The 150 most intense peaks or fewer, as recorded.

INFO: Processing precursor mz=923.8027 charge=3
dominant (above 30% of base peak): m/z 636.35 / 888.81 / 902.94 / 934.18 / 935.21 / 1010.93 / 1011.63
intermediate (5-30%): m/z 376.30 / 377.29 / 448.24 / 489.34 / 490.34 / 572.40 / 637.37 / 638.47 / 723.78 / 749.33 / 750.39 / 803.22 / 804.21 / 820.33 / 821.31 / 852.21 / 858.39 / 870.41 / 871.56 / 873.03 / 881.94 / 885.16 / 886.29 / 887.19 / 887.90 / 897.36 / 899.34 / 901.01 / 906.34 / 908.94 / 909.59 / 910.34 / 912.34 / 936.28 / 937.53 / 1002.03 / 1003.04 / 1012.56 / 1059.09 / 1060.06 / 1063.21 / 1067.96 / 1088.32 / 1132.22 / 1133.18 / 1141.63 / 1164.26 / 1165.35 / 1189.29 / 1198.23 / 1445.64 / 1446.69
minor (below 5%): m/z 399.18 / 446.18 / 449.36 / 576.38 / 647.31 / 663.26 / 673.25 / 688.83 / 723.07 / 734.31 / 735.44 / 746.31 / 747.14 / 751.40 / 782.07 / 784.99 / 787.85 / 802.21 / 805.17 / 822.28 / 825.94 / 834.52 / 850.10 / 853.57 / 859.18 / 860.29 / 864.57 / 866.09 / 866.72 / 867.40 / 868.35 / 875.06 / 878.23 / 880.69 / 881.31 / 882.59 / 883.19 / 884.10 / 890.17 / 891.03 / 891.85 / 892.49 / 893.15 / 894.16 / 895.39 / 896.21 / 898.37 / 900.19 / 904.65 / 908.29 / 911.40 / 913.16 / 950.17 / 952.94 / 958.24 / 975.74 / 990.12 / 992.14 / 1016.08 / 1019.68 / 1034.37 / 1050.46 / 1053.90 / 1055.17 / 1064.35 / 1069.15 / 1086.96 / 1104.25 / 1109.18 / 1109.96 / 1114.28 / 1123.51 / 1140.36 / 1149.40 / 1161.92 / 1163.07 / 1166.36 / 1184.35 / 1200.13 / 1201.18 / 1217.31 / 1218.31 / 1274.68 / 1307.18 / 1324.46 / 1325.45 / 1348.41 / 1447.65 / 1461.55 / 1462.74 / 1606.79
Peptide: [TMT6plex]-W[Dioxidation]QASSLPADDLC[Carbamidomethyl]TENAIM[Oxidation]LK[TMT6plex]
How sure: strong
Modified residues: a TMT 6/10/11-plex tag on the N-terminus, dioxidation on W1, carbamidomethylation on C12, oxidation on M18 and a TMT 6/10/11-plex tag on K20
Molecular formula: C113[13C]8H195N27[15N]2O40S2
Precursor error: +3.5 ppm
Share of listed intensity explained: 26%
Bond coverage: 10 of 19
Protein's organism: Homo sapiens
Order taken from the database: Q2-A3, L6-L11, C12-N15
Labelled peaks: 376.30 y1, 377.29 y1 13C, 448.24 b1, 449.36 b1 13C, 489.34 y2, 490.34 y2 13C, 636.35 y3, 637.37 y3 13C, 647.31 b3, 734.31 b4, 749.33 y4, 804.21 b5-NH3, 805.17 b5-NH3 13C, 820.33 y5, 821.31 b5, 822.28 b5 13C, 906.34 a6, 934.18 y6 or b6, 1010.93 b16(2+), 1067.96 b17(2+), 1445.64 b11, 1446.69 b11 13C

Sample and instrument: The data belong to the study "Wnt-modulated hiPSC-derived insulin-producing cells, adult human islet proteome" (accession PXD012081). Species: Homo sapiens. The proteins had been digested by trypsin. Instrument = Orbitrap Fusion; fragmentation = CID. Low-resolution MS/MS; allow 0.5 m/z on fragment masses.